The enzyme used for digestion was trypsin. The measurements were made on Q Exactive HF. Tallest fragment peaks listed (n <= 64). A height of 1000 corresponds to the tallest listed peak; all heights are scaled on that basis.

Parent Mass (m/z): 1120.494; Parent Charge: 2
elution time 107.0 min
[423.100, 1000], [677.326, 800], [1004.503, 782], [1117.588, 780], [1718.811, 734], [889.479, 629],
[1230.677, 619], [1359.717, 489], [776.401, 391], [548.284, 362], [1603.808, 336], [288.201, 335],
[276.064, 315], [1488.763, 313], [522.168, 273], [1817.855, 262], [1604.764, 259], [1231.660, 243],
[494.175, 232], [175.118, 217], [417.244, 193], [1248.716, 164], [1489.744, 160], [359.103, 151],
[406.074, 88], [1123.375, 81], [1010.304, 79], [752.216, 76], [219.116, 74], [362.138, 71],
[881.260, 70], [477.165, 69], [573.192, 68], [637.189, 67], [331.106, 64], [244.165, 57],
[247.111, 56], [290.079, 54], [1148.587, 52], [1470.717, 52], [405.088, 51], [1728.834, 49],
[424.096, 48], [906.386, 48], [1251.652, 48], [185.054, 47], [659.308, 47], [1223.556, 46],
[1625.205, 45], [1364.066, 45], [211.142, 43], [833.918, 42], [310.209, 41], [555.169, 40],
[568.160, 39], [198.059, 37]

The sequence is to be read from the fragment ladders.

For precursor m/z 1120.494 and charge 2+: neutral mass 2238.973 Da.

y series, C-terminal end first, starting from the mass of water plus a proton (19.018):
y1 175.118: +156.100 = R
y2 288.201: +113.083 = L/I
y3 417.244: +129.043 = E
y4 548.284: +131.040 = M
y5 677.326: +129.042 = E
y6 776.401: +99.075 = V
y7 889.479: +113.078 = L/I
y8 1004.503: +115.024 = D
y9 1117.588: +113.085 = L/I
y10 1230.677: +113.089 = L/I
y11 1359.717: +129.040 = E
y12 1488.763: +129.046 = E
y14 1718.811: +230.048 = maybe D + D
Going from the last y ion to the whole peptide (MH+): 521.17 = residues left unassigned

From the N-terminus, the b series, with one proton (1.007) as its origin:
b2 276.064: +275.057 = a gap that fits C(+57.02) + D (order open)
b3 423.100: +147.036 = M(+15.99)
b4 522.168: +99.068 = V
b5 637.189: +115.021 = D
b6 752.216: +115.027 = D
b7 881.260: +129.044 = E
b8 1010.304: +129.044 = E
b9 1123.375: +113.071 = L/I

These steps get as far as <275.057>M(ox)VDDEELLDLVEMELR, leaving the gaps open. Each L may be isoleucine.

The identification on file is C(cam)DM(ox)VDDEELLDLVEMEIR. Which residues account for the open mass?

C(cam)D accounts for the 275.057 gap (calc. 275.058).
Total: 2238.969 Da calculated, 2238.973 Da from the precursor.

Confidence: firm
Fragment annotation: 175.118 -> y1, 219.116 -> internal M(ox)V-28, 247.111 -> internal M(ox)V, 276.064 -> b2, 288.201 -> y2, 359.103 -> b3-64, 362.138 -> internal DM(ox)V, 405.088 -> b3-18, 417.244 -> y3, 423.100 -> b3, 477.165 -> internal DM(ox)VD, 494.175 -> a4, 522.168 -> b4, 548.284 -> y4, 573.192 -> b5-64, 637.189 -> b5, 659.308 -> y5-18, 677.326 -> y5, 752.216 -> b6, 776.401 -> y6, 881.260 -> b7, 889.479 -> y7, 1004.503 -> y8, 1010.304 -> b8, 1117.588 -> y9, 1123.375 -> b9, 1230.677 -> y10, 1359.717 -> y11, 1488.763 -> y12, 1718.811 -> y14, 1817.855 -> y15